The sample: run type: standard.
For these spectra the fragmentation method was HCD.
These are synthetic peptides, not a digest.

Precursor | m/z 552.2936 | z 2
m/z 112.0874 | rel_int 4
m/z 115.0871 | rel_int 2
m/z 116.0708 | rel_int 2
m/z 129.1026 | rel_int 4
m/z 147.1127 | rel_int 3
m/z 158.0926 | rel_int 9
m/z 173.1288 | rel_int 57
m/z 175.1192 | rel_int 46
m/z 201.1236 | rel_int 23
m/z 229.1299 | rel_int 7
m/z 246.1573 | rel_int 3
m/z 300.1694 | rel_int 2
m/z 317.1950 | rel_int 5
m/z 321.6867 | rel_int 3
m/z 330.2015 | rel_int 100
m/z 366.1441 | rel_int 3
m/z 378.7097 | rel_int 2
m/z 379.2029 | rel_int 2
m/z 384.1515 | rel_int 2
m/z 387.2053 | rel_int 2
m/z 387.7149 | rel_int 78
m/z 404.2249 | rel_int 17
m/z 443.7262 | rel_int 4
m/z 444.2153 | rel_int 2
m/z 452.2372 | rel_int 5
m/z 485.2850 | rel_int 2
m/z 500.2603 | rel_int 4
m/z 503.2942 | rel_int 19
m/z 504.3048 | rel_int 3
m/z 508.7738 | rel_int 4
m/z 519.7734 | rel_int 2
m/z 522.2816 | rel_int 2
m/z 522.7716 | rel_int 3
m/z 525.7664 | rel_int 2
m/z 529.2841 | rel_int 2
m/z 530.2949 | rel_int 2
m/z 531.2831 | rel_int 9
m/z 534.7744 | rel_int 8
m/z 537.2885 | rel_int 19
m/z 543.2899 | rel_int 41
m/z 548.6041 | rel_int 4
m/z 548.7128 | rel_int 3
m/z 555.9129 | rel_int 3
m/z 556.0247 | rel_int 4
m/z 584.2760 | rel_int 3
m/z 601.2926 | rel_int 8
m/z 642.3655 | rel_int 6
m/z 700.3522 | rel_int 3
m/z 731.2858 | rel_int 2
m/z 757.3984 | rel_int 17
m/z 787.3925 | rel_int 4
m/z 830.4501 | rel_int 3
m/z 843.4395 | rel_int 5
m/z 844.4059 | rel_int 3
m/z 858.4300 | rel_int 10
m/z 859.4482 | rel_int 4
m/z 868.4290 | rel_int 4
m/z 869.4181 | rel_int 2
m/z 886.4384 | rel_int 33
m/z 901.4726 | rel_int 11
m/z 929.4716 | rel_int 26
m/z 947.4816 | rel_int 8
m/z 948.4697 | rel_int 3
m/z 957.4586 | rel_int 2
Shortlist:
1. SLEDRVSAAR: 99%
Molecular formula: C44H78N16O17; Matched intensity: 82%; Bonds covered: 9 of 9; Neutral mass: 1102.573 Da; Residues the ladder does not order: none
Ion assignments: [(112.0874, "imm R-17"), (158.0926, "y1-17"), (173.1288, "a2"), (175.1192, "y1"), (201.1236, "b2"), (229.1299, "y2-17"), (246.1573, "y2"), (300.1694, "y3-17"), (317.1950, "y3"), (321.6867, "y6-17(2+)"), (330.2015, "y6(2+)"), (378.7097, "y7-18(2+)"), (379.2029, "y7-17(2+)"), (387.2053, "y4-17"), (387.7149, "y7(2+)"), (404.2249, "y4"), (443.7262, "y8-17(2+)"), (452.2372, "y8(2+)"), (485.2850, "y5-18"), (500.2603, "y9-17(2+)"), (503.2942, "y5"), (508.7738, "y9(2+)"), (543.2899, "precursor-18(2+)"), (584.2760, "b5-17"), (601.2926, "b5"), (642.3655, "y6-17"), (757.3984, "y7-17"), (787.3925, "b7"), (858.4300, "b8"), (886.4384, "y8-17"), (901.4726, "a9"), (929.4716, "b9")]